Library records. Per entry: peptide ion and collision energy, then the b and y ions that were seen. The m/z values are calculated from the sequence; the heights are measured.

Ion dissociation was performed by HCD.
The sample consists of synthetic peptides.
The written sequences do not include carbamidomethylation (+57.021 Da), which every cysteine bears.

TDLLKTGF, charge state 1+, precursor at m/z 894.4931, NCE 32
	729.414 (7) = b7+
	678.419 (7) = y6+
	672.393 (25) = b6+
	565.334 (5) = y5+
	452.250 (31) = y4+
	443.250 (19) = b4+
	330.166 (100) = b3+
	217.082 (19) = b2+
	166.086 (9) = y1+

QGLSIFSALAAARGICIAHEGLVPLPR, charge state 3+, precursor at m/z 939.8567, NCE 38
	1531.841 (9) = y14+
	1345.252 (9) = y26++
	1316.741 (19) = y25++
	1260.199 (39) = y24++
	1217.157 (28) = b24++
	1216.683 (30) = y23++
	1160.141 (100) = y22++
	1088.621 (12) = y10+
	1086.607 (60) = y21++
	1043.091 (28) = y20++
	1017.584 (15) = y9+
	1007.573 (27) = y19++
	951.031 (24) = y18++
	915.512 (20) = y17++
	880.525 (24) = y8+
	879.993 (6) = y16++
	844.475 (6) = y15++
	751.482 (48) = y7+
	694.461 (6) = y6+
	581.377 (9) = y5+
	509.296 (4) = y9++
	482.309 (44) = y4+
	386.203 (14) = b4+
	299.171 (50) = b3+
	272.172 (22) = y2+
	186.087 (47) = b2+
	175.119 (40) = y1+

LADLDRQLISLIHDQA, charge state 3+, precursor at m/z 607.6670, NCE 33
	1351.794 (2) = b12+
	1238.710 (17) = b11+
	1137.626 (1) = y10+
	1125.626 (8) = b10+
	1038.594 (5) = b9+
	1009.568 (2) = y9+
	925.510 (45) = b8+
	896.484 (14) = y8+
	866.473 (1) = b15++
	854.455 (65) = y15++
	818.936 (77) = y14++
	812.426 (42) = b7+
	802.444 (3) = b14++
	783.400 (67) = y7+
	761.423 (23) = y13++
	744.930 (1) = b13++
	704.881 (13) = y12++
	696.367 (16) = y6+
	684.367 (5) = b6+
	647.367 (10) = y11++
	619.859 (1) = b11++
	583.283 (28) = y5+
	563.317 (2) = b10++
	528.266 (1) = b5+
	470.199 (100) = y4+
	463.259 (11) = b8++
	448.745 (1) = y8++
	413.239 (1) = b4+
	406.717 (25) = b7++
	392.203 (1) = y7++
	348.687 (1) = y6++
	342.687 (1) = b6++
	333.140 (8) = y3+
	300.155 (33) = b3+
	218.114 (5) = y2+
	185.128 (74) = b2+

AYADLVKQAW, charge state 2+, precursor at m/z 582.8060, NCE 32
	960.515 (16) = b9+
	930.504 (36) = y8+
	889.478 (23) = b8+
	859.467 (25) = y7+
	761.419 (3) = b7+
	744.440 (16) = y6+
	633.324 (12) = b6+
	631.356 (33) = y5+
	534.256 (16) = b5+
	532.288 (67) = y4+
	421.172 (24) = b4+
	404.193 (11) = y3+
	306.145 (17) = b3+
	276.134 (13) = y2+
	235.108 (100) = b2+
	205.097 (52) = y1+

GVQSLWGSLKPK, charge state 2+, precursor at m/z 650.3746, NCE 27
	1143.652 (14) = y10+
	1056.584 (6) = b10+
	1015.594 (38) = y9+
	928.561 (17) = y8+
	928.489 (6) = b9+
	815.477 (100) = y7+
	728.373 (3) = b7+
	671.351 (13) = b6+
	629.398 (54) = y6+
	621.864 (5) = y11++
	572.377 (7) = y5+
	572.330 (48) = y10++
	508.300 (4) = y9++
	485.345 (5) = y4+
	485.272 (11) = b5+
	408.242 (1) = y7++
	372.261 (14) = y3+
	372.188 (17) = b4+
	285.156 (24) = b3+
	244.166 (58) = y2+
	157.097 (12) = b2+
	147.113 (6) = y1+

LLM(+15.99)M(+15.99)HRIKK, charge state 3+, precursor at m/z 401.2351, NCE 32
	828.487 (24) = y6+
	681.452 (71) = y5+
	544.807 (91) = y8++
	544.393 (29) = y4+
	488.265 (100) = y7++
	414.747 (35) = y6++
	407.707 (8) = b6++
	388.292 (9) = y3+
	341.230 (28) = y5++
	275.208 (36) = y2+
	227.175 (21) = b2+
	147.113 (98) = y1+

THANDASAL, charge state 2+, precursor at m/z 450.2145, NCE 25
	768.327 (67) = b8+
	697.290 (81) = b7+
	610.258 (29) = b6+
	539.221 (16) = b5+
	305.633 (11) = b6++
	290.171 (13) = y3+
	203.139 (100) = y2+
	132.102 (89) = y1+

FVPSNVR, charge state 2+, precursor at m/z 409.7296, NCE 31
	671.383 (1) = y6+
	572.315 (100) = y5+
	475.262 (29) = y4+
	388.230 (6) = y3+
	286.661 (50) = y5++
	274.187 (1) = y2+
	247.144 (6) = b2+
	175.119 (5) = y1+

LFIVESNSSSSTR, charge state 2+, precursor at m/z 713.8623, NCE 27
	1313.633 (2) = y12+
	1166.565 (29) = y11+
	1151.558 (1) = b11+
	1053.481 (61) = y10+
	977.494 (1) = b9+
	954.412 (74) = y9+
	890.462 (1) = b8+
	825.370 (48) = y8+
	803.430 (1) = b7+
	738.338 (16) = y7+
	689.387 (1) = b6+
	657.320 (3) = y12++
	624.295 (12) = y6+
	602.355 (5) = b5+
	583.786 (10) = y11++
	537.263 (9) = y5+
	527.244 (4) = y10++
	477.710 (1) = y9++
	473.312 (9) = b4+
	450.231 (6) = y4+
	374.244 (47) = b3+
	363.199 (3) = y3+
	276.167 (2) = y2+
	261.160 (100) = b2+
	175.119 (2) = y1+

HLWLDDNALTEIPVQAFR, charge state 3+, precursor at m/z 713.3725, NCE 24
	1421.706 (4) = b12+
	1308.622 (16) = b11+
	1173.663 (2) = y10+
	1078.532 (12) = b9+
	1060.579 (16) = y9+
	965.448 (27) = b8+
	959.531 (10) = y8+
	894.410 (6) = b7+
	830.488 (12) = y7+
	717.404 (100) = y6+
	711.357 (1) = b12++
	665.341 (1) = b5+
	654.815 (2) = b11++
	620.352 (3) = y5+
	590.293 (9) = b10++
	550.314 (1) = b4+
	539.769 (7) = b9++
	530.793 (2) = y9++
	521.283 (4) = y4+
	483.227 (12) = b8++
	447.709 (3) = b7++
	415.748 (4) = y7++
	393.224 (1) = y3+
	359.206 (12) = y6++
	322.187 (2) = y2+
	251.150 (2) = b2+
	175.119 (4) = y1+

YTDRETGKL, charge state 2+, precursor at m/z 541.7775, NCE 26
	951.453 (16) = b8+
	919.484 (8) = y8+
	823.358 (59) = b7+
	818.437 (13) = y7+
	766.337 (26) = b6+
	703.410 (7) = y6+
	665.289 (15) = b5+
	547.309 (1) = y5+
	536.246 (3) = b4+
	476.230 (100) = b8++
	460.246 (10) = y8++
	418.266 (8) = y4+
	409.722 (3) = y7++
	380.145 (4) = b3+
	352.208 (5) = y6++
	317.218 (6) = y3+
	265.118 (14) = b2+
	260.197 (9) = y2+
	132.102 (7) = y1+

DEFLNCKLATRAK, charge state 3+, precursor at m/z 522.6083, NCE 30
	1061.588 (1) = y9+
	947.545 (1) = y8+
	907.398 (1) = b7+
	787.515 (3) = y7+
	779.303 (1) = b6+
	725.895 (3) = y12++
	710.356 (1) = b12++
	661.374 (100) = y11++
	659.420 (10) = y6+
	587.840 (42) = y10++
	546.336 (13) = y5+
	531.298 (31) = y9++
	505.229 (1) = b4+
	475.299 (6) = y4+
	474.276 (7) = y8++
	454.203 (1) = b7++
	394.261 (1) = y7++
	392.145 (7) = b3+
	374.251 (1) = y3+
	330.214 (1) = y6++
	273.672 (1) = y5++
	245.077 (34) = b2+
	218.150 (1) = y2+
	147.113 (2) = y1+

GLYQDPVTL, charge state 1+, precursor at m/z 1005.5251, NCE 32
	874.430 (10) = b8+
	773.383 (20) = b7+
	674.314 (7) = b6+
	672.356 (3) = y6+
	577.262 (23) = b5+
	544.298 (16) = y5+
	462.235 (8) = b4+
	429.271 (100) = y4+
	334.176 (26) = b3+
	332.218 (6) = y3+
	233.150 (48) = y2+
	171.113 (5) = b2+
	132.102 (2) = y1+